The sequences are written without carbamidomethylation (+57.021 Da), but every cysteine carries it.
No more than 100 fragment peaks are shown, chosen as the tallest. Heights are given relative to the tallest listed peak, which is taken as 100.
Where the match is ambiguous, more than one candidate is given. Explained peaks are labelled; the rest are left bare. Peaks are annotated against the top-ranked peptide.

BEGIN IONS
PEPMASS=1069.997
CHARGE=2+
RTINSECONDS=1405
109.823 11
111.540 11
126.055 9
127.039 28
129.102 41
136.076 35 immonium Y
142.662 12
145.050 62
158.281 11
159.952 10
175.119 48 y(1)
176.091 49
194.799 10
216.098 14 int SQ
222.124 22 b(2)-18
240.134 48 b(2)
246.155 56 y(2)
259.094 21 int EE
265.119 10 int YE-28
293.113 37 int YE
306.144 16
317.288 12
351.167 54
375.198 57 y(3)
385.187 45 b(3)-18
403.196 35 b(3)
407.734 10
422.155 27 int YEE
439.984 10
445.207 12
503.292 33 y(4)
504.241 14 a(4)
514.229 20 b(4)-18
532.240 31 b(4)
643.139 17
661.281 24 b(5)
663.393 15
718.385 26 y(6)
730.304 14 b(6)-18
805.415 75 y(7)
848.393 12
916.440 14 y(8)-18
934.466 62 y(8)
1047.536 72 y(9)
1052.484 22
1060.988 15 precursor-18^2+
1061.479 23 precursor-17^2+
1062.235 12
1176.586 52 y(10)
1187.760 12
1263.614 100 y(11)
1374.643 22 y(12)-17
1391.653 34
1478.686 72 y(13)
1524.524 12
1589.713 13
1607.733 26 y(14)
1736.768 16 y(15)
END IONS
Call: (-17.03)-QKYEESQSELESSQKEAR, 99%
PTMs: cyclisation to pyroglutamate on the N-terminus
Formula: C88H139N25O37
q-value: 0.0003
Measured neutral mass: 2137.979 Da
Order not fixed by the main ion series: Q1-K2, S6-Q7, S13-Q14

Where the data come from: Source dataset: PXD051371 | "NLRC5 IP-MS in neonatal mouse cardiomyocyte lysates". Species: Mus musculus. Enzyme used for proteolysis: trypsin. Instrument: Q Exactive HF (fragmentation by HCD).